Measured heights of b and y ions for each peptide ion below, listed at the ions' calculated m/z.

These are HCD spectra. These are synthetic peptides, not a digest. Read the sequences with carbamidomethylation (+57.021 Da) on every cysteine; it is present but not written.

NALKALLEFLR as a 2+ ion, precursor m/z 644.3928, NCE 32
175.119/10 "y1"
186.087/45 "b2"
288.203/2 "y2"
299.171/44 "b3"
427.261/4 "b8²⁺"
427.266/4 "b4"
435.271/12 "y3"
495.311/27 "y8²⁺"
498.303/13 "b5"
500.795/1 "b9²⁺"
551.853/18 "y9²⁺"
557.337/1 "b10²⁺"
564.314/15 "y4"
587.371/7 "y10²⁺"
611.388/5 "b6"
677.398/28 "y5"
724.472/2 "b7"
790.482/41 "y6"
853.514/2 "b8"
861.519/100 "y7"
989.614/59 "y8"
1000.583/2 "b9"
1102.698/13 "y9"
1113.667/1 "b10"
1173.735/1 "y10"

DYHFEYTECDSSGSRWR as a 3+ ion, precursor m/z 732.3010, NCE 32
175.119/4 "y1"
259.153/1 "y3²⁺"
279.098/1 "b2"
361.198/2 "y2"
416.156/36 "b3"
418.212/27 "y7²⁺"
475.726/1 "y8²⁺"
555.741/7 "y9²⁺"
563.225/6 "b4"
620.262/2 "y10²⁺"
670.786/10 "y11²⁺"
692.267/6 "b5"
752.318/25 "y12²⁺"
816.839/48 "y13²⁺"
835.417/6 "y7"
855.331/2 "b6"
890.373/100 "y14²⁺"
958.903/10 "y15²⁺"
1085.421/1 "b8"

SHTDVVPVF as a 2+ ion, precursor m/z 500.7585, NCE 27
166.086/35 "y1"
225.098/4 "b2"
265.155/4 "y2"
320.158/4 "b6²⁺"
326.146/2 "b3"
362.207/29 "y3"
368.685/19 "b7²⁺"
418.219/1 "b8²⁺"
441.173/4 "b4"
461.276/1 "y4"
540.241/28 "b5"
639.310/100 "b6"
736.362/6 "b7"
835.431/18 "b8"

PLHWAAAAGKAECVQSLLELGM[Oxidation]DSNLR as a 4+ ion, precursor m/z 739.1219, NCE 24
175.119/9 "y1"
211.144/3 "b2"
288.203/8 "y2"
348.203/2 "b3"
374.200/1 "b7²⁺"
376.174/6 "y6²⁺"
402.246/6 "y3"
404.685/13 "y7²⁺"
409.719/1 "b8²⁺"
461.227/29 "y8²⁺"
488.247/2 "b14³⁺"
489.278/11 "y4"
502.277/1 "b10²⁺"
525.748/7 "y9²⁺"
530.933/12 "b15³⁺"
534.282/2 "b4"
537.796/1 "b11²⁺"
559.944/16 "b16³⁺"
582.290/12 "y10²⁺"
597.638/8 "b17³⁺"
602.317/3 "b12²⁺"
604.305/21 "y5"
605.319/9 "b5"
635.333/22 "b18³⁺"
638.832/2 "y11²⁺"
676.357/4 "b6"
678.347/20 "b19³⁺"
682.332/28 "b13²⁺"
682.348/28 "y12²⁺"
716.042/5 "b20³⁺"
731.867/16 "b14²⁺"
736.365/1 "y20³⁺"
746.377/2 "y13²⁺"
747.394/4 "b7"
751.340/20 "y6"
795.896/16 "b15²⁺"
795.911/16 "y14²⁺"
808.362/100 "y7"
818.431/4 "b8"
822.403/2 "b23³⁺"
839.412/26 "b16²⁺"
875.452/2 "b9"
895.954/35 "b17²⁺"
921.446/29 "y8"
952.496/22 "b18²⁺"
1017.017/41 "b19²⁺"
1050.488/21 "y9"
1073.559/3 "b20²⁺"
1102.070/3 "b21²⁺"
1163.573/7 "y10"
1363.689/1 "y12"

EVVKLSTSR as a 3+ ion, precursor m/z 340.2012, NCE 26
175.119/30 "y1"
182.103/5 "y3²⁺"
262.151/39 "y2"
346.208/86 "y6²⁺"
363.199/82 "y3"
395.743/51 "y7²⁺"
450.231/95 "y4"
563.315/100 "y5"
691.410/7 "y6"

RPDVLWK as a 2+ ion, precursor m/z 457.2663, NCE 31
147.113/43 "y1"
254.161/7 "b2"
273.176/1 "y4²⁺"
291.174/1 "b5²⁺"
333.192/29 "y2"
369.188/34 "b3"
379.216/1 "y6²⁺"
384.214/2 "b6²⁺"
446.276/3 "y3"
468.257/50 "b4"
545.345/6 "y4"
581.341/100 "b5"
660.372/1 "y5"
757.424/4 "y6"
767.420/33 "b6"

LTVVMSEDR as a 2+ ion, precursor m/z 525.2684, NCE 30
175.119/14 "y1"
215.139/35 "b2"
290.146/6 "y2"
314.207/9 "b3"
413.276/5 "b4"
419.188/7 "y3"
506.221/38 "y4"
637.261/100 "y5"
736.329/100 "y6"
835.398/81 "y7"
936.445/24 "y8"